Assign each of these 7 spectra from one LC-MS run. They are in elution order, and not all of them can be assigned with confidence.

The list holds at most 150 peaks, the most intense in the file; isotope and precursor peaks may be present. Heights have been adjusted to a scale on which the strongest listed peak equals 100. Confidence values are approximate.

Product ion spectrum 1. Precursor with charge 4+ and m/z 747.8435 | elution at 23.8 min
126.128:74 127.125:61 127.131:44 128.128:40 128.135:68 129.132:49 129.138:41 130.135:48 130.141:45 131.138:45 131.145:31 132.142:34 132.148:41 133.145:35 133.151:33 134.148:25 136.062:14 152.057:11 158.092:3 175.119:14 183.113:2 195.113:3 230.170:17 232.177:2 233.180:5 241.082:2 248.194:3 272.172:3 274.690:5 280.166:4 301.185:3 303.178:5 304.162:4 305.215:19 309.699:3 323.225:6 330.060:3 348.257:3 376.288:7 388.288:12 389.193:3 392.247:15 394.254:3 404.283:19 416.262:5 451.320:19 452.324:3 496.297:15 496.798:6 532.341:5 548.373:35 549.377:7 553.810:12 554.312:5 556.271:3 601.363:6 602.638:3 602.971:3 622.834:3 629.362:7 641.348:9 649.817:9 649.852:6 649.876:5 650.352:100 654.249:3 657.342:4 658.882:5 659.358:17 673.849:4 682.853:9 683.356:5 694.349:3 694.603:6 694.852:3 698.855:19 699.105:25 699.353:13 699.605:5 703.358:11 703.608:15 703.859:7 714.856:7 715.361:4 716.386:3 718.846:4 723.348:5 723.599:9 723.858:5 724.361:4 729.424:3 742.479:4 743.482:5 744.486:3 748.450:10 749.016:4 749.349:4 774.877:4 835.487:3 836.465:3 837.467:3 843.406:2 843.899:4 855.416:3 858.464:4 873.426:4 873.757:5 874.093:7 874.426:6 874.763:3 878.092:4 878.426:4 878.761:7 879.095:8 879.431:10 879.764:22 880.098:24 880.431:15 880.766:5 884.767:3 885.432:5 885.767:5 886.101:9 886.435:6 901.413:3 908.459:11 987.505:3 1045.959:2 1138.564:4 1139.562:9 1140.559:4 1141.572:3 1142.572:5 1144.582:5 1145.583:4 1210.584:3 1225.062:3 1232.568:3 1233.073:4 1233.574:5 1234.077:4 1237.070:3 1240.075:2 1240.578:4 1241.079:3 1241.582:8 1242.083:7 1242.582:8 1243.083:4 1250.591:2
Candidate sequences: {"(+304.21)-VQS(+79.97)QEETRS(+79.97)DEEDRASEPK(+304.21)": "90%", "(+304.21)-VQS(+79.97)QEET(+79.97)RSDEEDRASEPK(+304.21)": "5%"}
These differ only in where the modification sits.
Precursor mass error: +1.4 ppm | Protein: Zinc finger CCCH domain-containing protein 18 (Zc3h18, Q0P678) | Species: Mus musculus | Order not shown by the fragments: S3-D10, A15-E17
Fragment ions, taking the likeliest candidate:
126.128  reporter
127.125  reporter
127.131  reporter
128.128  reporter
128.135  reporter
129.132  reporter
129.138  reporter
130.135  reporter
130.141  reporter
131.138  reporter
131.145  reporter
132.142  reporter
132.148  reporter
133.145  reporter
133.151  reporter
134.148  reporter
274.690  y(2)^2
305.215  intact tag
376.288  a(1)
404.283  b(1)
451.320  y(1)
452.324  y(1)+i
496.297  y(6)^2
496.798  y(6)^2+i
532.341  b(2)
548.373  y(2)
549.377  y(2)+i
553.810  y(7)^2
554.312  y(7)^2+i
601.363  b(3)-98
622.834  b(8)-98^2
673.849  y(9)-18^2
682.853  y(9)^2
683.356  y(9)^2+i
723.348  p-98^4
723.599  p-98^4+i
729.424  b(4)-98
774.877  y(11)-98^2
835.487  y(5)
858.464  b(5)-98
987.505  b(6)-98

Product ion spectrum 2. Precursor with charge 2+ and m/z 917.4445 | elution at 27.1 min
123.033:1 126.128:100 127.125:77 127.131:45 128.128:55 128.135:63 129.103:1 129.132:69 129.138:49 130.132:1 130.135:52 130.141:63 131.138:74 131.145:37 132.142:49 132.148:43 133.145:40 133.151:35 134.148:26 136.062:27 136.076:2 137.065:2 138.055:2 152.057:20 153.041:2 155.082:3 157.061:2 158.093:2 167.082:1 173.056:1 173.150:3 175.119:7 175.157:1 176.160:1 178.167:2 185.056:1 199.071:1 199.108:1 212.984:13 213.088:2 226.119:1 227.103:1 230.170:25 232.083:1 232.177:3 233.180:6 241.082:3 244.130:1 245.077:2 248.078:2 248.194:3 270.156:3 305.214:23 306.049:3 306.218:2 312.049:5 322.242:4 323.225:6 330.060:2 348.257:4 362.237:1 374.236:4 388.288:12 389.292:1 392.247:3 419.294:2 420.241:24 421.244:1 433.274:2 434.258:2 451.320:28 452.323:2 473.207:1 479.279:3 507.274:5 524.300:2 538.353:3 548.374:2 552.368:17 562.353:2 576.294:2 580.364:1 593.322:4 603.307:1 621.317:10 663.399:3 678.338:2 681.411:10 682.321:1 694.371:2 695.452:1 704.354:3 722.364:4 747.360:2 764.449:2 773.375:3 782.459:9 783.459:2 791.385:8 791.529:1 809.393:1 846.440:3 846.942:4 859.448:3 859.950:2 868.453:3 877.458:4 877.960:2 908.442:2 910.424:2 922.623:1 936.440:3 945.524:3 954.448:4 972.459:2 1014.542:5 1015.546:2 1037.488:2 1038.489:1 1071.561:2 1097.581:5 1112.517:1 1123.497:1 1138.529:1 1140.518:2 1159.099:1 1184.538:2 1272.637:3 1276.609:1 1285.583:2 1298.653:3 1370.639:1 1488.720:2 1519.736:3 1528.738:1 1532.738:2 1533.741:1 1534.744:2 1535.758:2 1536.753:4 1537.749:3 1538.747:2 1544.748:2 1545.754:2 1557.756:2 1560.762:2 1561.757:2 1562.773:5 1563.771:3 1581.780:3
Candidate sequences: {"(+304.21)-DSNTS(+79.97)YTETK(+304.21)": "80%", "(+304.21)-DSNTSYT(+79.97)ETK(+304.21)": "15%"}
These differ only in where the modification sits.
Protein: Apoptotic chromatin condensation inducer in the nucleus (Acin1, Q9JIX8) | Species: Mus musculus
Fragment ions, taking the likeliest candidate:
126.128  reporter
127.125  reporter
127.131  reporter
128.128  reporter
128.135  reporter
129.132  reporter
129.138  reporter
130.132  reporter
130.135  reporter
130.141  reporter
131.138  reporter
131.145  reporter
132.142  reporter
132.148  reporter
133.145  reporter
133.151  reporter
134.148  reporter
136.076  immonium Y
305.214  intact tag
306.218  intact tag+i
392.247  a(1)
420.241  b(1)
421.244  b(1)+i
451.320  y(1)
452.323  y(1)+i
479.279  a(2)
507.274  b(2)
552.368  y(2)
593.322  a(3)
603.307  b(3)-18
621.317  b(3)
663.399  y(3)-18
681.411  y(3)
694.371  a(4)
704.354  b(4)-18
722.364  b(4)
764.449  y(4)-18
782.459  y(4)
783.459  y(4)+i
791.385  b(5)-98
868.453  p-98^2
908.442  p-18^2
945.524  y(5)
954.448  b(6)-98
1014.542  y(6)-98
1015.546  y(6)-98+i
1112.517  y(6)
1184.538  b(8)-98
1285.583  b(9)-98

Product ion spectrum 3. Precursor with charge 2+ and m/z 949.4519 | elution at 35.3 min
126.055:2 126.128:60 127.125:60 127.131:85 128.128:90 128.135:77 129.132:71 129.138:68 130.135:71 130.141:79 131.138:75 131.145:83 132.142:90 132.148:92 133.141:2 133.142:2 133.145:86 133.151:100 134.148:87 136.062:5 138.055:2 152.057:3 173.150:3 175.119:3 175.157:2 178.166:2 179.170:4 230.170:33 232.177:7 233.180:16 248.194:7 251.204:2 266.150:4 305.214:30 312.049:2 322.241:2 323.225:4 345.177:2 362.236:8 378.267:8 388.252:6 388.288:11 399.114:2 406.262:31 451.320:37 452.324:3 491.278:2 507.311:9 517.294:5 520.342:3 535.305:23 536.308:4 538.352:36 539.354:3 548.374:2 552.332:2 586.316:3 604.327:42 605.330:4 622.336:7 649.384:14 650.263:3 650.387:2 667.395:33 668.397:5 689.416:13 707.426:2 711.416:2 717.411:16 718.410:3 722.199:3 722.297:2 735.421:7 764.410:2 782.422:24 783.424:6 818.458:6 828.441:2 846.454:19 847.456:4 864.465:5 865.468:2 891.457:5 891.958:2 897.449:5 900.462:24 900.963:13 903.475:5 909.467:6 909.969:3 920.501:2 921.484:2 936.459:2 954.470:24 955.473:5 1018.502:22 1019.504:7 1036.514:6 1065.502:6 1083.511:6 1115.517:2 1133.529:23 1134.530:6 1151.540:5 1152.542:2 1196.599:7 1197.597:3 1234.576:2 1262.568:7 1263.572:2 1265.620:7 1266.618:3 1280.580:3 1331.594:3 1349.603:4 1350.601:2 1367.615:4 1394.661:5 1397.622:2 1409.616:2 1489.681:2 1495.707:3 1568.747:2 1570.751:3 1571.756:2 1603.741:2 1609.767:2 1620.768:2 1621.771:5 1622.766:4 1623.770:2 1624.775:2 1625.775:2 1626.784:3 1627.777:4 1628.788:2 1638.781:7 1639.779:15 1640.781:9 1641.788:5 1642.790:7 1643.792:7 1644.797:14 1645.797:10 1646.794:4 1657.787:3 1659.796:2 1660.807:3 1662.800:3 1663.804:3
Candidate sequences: {"(+304.21)-TES(+79.97)LEGDDESK(+304.21)": "99%"}
Precursor mass error: +2.2 ppm | Protein: Zinc finger CCCH domain-containing protein 13 (Zc3h13, E9Q784) | Species: Mus musculus | Order not shown by the fragments: none
Fragment ions:
126.128  reporter
127.125  reporter
127.131  reporter
128.128  reporter
128.135  reporter
129.132  reporter
129.138  reporter
130.135  reporter
130.141  reporter
131.138  reporter
131.145  reporter
132.142  reporter
132.148  reporter
133.141  reporter
133.142  reporter
133.145  reporter
133.151  reporter
134.148  reporter
305.214  intact tag
378.267  a(1)
406.262  b(1)
451.320  y(1)
452.324  y(1)+i
507.311  a(2)
517.294  b(2)-18
520.342  y(2)-18
535.305  b(2)
536.308  b(2)+i
538.352  y(2)
539.354  y(2)+i
604.327  b(3)-98
605.330  b(3)-98+i
649.384  y(3)-18
650.387  y(3)-18+i
667.395  y(3)
668.397  y(3)+i
717.411  b(4)-98
718.410  b(4)-98+i
764.410  y(4)-18
782.422  y(4)
783.424  y(4)+i
846.454  b(5)-98
847.456  b(5)-98+i
897.449  y(5)
900.462  p-98^2
900.963  p-98^2+i
903.475  b(6)-98
936.459  y(6)-18
954.470  y(6)
955.473  y(6)+i
1018.502  b(7)-98
1019.504  b(7)-98+i
1065.502  y(7)-18
1083.511  y(7)
1133.529  b(8)-98
1134.530  b(8)-98+i
1196.599  y(8)
1197.597  y(8)+i
1262.568  b(9)-98
1263.572  b(9)-98+i
1265.620  y(9)-98
1266.618  y(9)-98+i
1349.603  b(10)-98
1350.601  b(10)-98+i
1394.661  y(10)-98

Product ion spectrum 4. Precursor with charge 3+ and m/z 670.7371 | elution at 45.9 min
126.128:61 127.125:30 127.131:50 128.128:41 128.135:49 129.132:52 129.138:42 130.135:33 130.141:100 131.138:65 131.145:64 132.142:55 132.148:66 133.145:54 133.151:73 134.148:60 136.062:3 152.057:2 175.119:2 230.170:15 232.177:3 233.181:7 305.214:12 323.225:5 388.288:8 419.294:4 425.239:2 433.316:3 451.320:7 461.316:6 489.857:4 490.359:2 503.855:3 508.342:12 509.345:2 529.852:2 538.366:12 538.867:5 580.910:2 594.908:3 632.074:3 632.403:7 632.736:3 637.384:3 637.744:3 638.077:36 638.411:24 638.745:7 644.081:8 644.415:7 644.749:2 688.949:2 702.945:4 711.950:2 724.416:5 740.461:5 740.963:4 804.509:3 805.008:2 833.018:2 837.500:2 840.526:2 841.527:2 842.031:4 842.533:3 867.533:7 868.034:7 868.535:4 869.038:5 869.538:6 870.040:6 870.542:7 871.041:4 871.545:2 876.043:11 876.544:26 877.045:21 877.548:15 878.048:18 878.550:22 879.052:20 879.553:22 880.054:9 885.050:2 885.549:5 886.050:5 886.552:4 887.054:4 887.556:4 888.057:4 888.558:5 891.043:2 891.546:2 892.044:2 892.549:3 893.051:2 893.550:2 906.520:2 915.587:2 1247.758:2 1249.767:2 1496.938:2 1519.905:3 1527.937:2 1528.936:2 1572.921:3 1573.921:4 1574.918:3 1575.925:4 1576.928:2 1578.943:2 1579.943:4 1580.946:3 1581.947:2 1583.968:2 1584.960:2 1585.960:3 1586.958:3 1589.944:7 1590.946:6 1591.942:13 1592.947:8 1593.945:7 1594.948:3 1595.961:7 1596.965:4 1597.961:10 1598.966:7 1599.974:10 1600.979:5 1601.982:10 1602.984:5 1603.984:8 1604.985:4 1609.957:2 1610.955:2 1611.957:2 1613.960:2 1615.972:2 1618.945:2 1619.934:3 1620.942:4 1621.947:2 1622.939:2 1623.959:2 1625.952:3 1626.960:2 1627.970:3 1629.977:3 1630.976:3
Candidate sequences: {"(+304.21)-RK(+304.21)LS(+79.97)LSEGK(+304.21)": "99%"}
Precursor mass error: +1.9 ppm | Protein: Cytokine-like nuclear factor N-PAC (Glyr1, Q922P9) | Species: Mus musculus | Order not shown by the fragments: K2-L3
Fragment ions:
126.128  reporter
127.125  reporter
127.131  reporter
128.128  reporter
128.135  reporter
129.132  reporter
129.138  reporter
130.135  reporter
130.141  reporter
131.138  reporter
131.145  reporter
132.142  reporter
132.148  reporter
133.145  reporter
133.151  reporter
134.148  reporter
305.214  intact tag
451.320  y(1)
461.316  b(1)
503.855  b(3)^2
508.342  y(2)
509.345  y(2)+i
538.366  b(4)-98^2
538.867  b(4)-98^2+i
594.908  b(5)-98^2
637.384  y(3)
638.077  p-98^3
638.411  p-98^3+i
638.745  p-98^3+2i
702.945  b(7)-98^2
724.416  y(4)
837.500  y(5)
906.520  y(6)-98

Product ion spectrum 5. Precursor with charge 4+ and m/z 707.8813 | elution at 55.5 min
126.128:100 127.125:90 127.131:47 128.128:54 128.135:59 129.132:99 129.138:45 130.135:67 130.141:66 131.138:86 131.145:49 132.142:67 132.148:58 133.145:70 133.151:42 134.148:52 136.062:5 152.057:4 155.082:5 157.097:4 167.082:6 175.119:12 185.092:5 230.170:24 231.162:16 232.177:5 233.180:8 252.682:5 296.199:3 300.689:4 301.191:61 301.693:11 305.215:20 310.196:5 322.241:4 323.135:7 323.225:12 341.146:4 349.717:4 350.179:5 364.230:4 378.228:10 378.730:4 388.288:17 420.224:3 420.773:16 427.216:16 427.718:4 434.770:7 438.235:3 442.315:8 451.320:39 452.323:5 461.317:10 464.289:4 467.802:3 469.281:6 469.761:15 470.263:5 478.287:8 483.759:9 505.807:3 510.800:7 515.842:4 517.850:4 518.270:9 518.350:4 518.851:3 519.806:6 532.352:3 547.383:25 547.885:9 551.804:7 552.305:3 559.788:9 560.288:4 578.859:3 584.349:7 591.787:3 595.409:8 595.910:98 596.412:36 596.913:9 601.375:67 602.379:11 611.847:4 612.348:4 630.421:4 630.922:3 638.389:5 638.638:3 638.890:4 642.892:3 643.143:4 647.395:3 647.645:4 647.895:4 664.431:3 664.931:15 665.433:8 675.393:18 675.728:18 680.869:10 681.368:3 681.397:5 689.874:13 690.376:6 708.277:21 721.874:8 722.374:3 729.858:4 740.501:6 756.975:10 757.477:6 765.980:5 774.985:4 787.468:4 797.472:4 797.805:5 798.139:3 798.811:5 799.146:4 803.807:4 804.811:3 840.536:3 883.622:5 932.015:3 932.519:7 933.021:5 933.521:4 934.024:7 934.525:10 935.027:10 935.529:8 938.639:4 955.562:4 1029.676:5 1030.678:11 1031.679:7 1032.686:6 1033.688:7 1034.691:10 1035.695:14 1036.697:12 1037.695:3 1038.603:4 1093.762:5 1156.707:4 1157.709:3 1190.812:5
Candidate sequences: {"(+304.21)-RAS(+79.97)PGLSM(+15.99)PSSS(+79.97)PPIK(+304.21)K(+304.21)": "90%"}
Precursor mass error: +2.5 ppm | Protein: Krueppel-like factor 3 (Klf3, Q60980) | Species: Mus musculus | Order not shown by the fragments: P4-G5, S7-S12, P14-I15
Fragment ions:
126.128  reporter
127.125  reporter
127.131  reporter
128.128  reporter
128.135  reporter
129.132  reporter
129.138  reporter
130.135  reporter
130.141  reporter
131.138  reporter
131.145  reporter
132.142  reporter
132.148  reporter
133.145  reporter
133.151  reporter
134.148  reporter
155.082  internal PG
157.097  internal PS-28
167.082  internal PS-18
185.092  internal PS
231.162  b(1)^2
301.191  b(3)-98^2
301.693  b(3)-98^2+i
305.215  intact tag
349.717  b(4)-98^2
350.179  b(3)^2
378.228  b(5)-98^2
378.730  b(5)-98^2+i
427.216  b(5)^2
427.718  b(5)^2+i
434.770  b(6)-98^2
442.315  y(2)^2
451.320  y(1)
452.323  y(1)+i
461.317  b(1)
478.287  b(7)-98^2
483.759  b(6)^2
518.270  b(7)-18^2
532.352  b(2)
547.383  y(4)^2
547.885  y(4)^2+i
551.804  b(8)-98^2
552.305  b(8)-98^2+i
591.787  b(8)-18^2
595.910  y(5)^2
596.412  y(5)^2+i
596.913  y(5)^2+2i
601.375  b(3)-98
602.379  b(3)-98+i
630.421  y(6)-98^2
630.922  y(6)-98^2+i
740.501  internal PPIK(+304.21)
765.980  y(9)-98^2
883.622  y(2)
955.562  b(7)-98
1093.762  y(4)
1190.812  y(5)

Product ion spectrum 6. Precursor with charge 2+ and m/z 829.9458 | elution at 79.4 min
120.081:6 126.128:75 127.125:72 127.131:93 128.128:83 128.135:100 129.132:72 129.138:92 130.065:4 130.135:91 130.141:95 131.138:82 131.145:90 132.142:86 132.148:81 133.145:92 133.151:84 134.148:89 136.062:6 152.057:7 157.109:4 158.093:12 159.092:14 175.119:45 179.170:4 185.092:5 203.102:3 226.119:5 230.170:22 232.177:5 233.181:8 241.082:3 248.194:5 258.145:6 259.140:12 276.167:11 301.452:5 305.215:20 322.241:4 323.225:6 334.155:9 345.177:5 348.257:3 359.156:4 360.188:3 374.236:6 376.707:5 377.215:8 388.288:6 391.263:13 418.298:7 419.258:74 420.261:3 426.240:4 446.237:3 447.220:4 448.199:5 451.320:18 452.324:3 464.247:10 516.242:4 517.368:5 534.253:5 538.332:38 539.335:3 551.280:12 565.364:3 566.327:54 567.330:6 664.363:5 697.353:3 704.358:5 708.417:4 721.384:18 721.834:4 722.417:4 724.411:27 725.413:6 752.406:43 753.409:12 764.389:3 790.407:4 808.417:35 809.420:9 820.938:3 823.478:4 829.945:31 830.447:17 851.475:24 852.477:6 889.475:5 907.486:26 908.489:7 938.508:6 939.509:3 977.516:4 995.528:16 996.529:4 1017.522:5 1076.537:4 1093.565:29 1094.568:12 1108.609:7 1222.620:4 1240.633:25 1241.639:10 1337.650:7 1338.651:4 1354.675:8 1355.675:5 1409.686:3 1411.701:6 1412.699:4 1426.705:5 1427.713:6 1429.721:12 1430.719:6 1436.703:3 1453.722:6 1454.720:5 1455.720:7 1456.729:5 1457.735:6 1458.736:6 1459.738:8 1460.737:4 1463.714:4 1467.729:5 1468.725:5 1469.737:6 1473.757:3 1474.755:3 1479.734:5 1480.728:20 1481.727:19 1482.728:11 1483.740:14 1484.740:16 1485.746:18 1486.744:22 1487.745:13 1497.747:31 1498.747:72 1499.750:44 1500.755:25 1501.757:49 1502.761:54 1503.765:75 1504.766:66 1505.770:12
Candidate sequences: {"(+304.21)-NFWVSGLSSTTR": "99%"}
Precursor mass error: +1.3 ppm | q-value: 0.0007 | Protein: Scaffold attachment factor B1 (Safb, D3YXK2) | Species: Mus musculus | Order not shown by the fragments: none
Fragment ions:
120.081  immonium F
126.128  reporter
127.125  reporter
127.131  reporter
128.128  reporter
128.135  reporter
129.132  reporter
129.138  reporter
130.135  reporter
130.141  reporter
131.138  reporter
131.145  reporter
132.142  reporter
132.148  reporter
133.145  reporter
133.151  reporter
134.148  reporter
157.109  y(1)-18
158.093  y(1)-17
159.092  immonium W
175.119  y(1)
185.092  internal TT-18
203.102  internal TT
258.145  internal SGL
259.140  y(2)-17
276.167  y(2)
305.215  intact tag
334.155  internal FW
345.177  internal SGLS
360.188  y(3)-17
377.215  y(3)
391.263  a(1)
419.258  b(1)
420.261  b(1)+i
446.237  y(4)-18
447.220  y(4)-17
464.247  y(4)
534.253  y(5)-17
538.332  a(2)
539.335  a(2)+i
551.280  y(5)
566.327  b(2)
567.330  b(2)+i
664.363  y(6)
704.358  y(7)-17
721.384  y(7)
724.411  a(3)
725.413  a(3)+i
752.406  b(3)
753.409  b(3)+i
790.407  y(8)-18
808.417  y(8)
809.420  y(8)+i
820.938  p-18^2
823.478  a(4)
829.945  p^2
830.447  p^2+i
851.475  b(4)
852.477  b(4)+i
889.475  y(9)-18
907.486  y(9)
908.489  y(9)+i
938.508  b(5)
939.509  b(5)+i
977.516  b(6)-18
995.528  b(6)
996.529  b(6)+i
1076.537  y(10)-17
1093.565  y(10)
1094.568  y(10)+i
1108.609  b(7)
1222.620  y(11)-18
1240.633  y(11)
1241.639  y(11)+i

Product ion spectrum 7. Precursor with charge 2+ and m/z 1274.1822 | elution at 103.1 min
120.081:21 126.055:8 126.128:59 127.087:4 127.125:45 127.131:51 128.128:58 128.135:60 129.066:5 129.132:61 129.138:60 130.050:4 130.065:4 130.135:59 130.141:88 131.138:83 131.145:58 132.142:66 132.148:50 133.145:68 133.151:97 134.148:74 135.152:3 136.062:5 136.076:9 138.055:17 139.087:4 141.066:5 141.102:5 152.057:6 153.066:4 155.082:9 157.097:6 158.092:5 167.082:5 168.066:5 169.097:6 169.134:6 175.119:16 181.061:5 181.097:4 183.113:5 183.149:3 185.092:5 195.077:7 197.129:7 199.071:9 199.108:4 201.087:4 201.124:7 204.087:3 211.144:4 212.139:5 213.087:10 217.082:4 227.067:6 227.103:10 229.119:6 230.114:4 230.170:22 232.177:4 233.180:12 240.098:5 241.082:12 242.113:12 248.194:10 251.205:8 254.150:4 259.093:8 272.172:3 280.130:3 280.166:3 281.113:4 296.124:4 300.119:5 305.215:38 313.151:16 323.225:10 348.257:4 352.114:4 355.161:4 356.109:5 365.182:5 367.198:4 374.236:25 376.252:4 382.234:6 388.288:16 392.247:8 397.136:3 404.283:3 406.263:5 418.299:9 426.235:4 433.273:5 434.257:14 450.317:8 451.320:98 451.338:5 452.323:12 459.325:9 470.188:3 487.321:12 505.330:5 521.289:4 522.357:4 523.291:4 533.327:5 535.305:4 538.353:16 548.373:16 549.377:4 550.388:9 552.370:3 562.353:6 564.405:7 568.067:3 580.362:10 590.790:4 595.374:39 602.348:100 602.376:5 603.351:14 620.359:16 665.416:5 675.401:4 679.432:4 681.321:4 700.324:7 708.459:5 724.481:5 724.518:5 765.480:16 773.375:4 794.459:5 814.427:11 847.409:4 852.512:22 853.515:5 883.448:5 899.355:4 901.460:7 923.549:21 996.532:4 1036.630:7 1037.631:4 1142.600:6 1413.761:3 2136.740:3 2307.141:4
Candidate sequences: {"(+304.21)-S(+79.97)IDPDSIQSALLASGLGSK(+304.21)": "90%", "(+304.21)-SIDPDS(+79.97)IQSALLASGLGSK(+304.21)": "5%"}
These differ only in where the modification sits.
Precursor mass error: +0.3 ppm | Protein: Protein strawberry notch homolog 1 (Sbno1, Q689Z5) | Species: Mus musculus | Order not shown by the fragments: S1-D3, P4-L11
Fragment ions, taking the likeliest candidate:
126.128  reporter
127.125  reporter
127.131  reporter
128.128  reporter
128.135  reporter
129.132  reporter
129.138  reporter
130.135  reporter
130.141  reporter
131.138  reporter
131.145  reporter
132.142  reporter
132.148  reporter
133.145  reporter
133.151  reporter
134.148  reporter
135.152  reporter
300.119  internal PDS
305.215  intact tag
451.320  y(1)
452.323  y(1)+i
487.321  b(2)-98
538.353  y(2)
595.374  y(3)
602.348  b(3)-98
603.351  b(3)-98+i
700.324  b(3)
708.459  y(4)
765.480  y(5)
814.427  b(5)-98
852.512  y(6)
853.515  y(6)+i
901.460  b(6)-98
923.549  y(7)
1036.630  y(8)
1037.631  y(8)+i
1142.600  b(8)-98
1413.761  b(11)-98

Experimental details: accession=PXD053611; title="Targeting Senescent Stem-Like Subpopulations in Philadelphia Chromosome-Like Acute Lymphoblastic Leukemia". Taxon: Mus musculus. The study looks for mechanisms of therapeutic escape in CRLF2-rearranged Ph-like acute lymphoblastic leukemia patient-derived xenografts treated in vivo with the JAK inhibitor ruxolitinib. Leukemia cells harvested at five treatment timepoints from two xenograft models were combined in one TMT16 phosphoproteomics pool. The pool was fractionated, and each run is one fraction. Cells were lysed, digested, desalted and labelled with TMT16, then pooled. The pool was separated by high-pH HPLC into 40 fractions concatenated to 20. Phosphopeptides were enriched with TiO2 and analysed on a Q Exactive HF. Experimental condition: run type: fraction series; material: leukemia cells from xenograft; health: CRLF2-rearranged Ph-like B-cell acute lymphoblastic leukemia; treatment: ruxolitinib in vivo; extract: TiO2 phosphopeptide enrichment; mixed channels: ruxolitinib 0, 3, 7, 28, 56 days in two xenograft models; fraction: 5. Digested with trypsin. Acquisition: HCD on Q Exactive HF.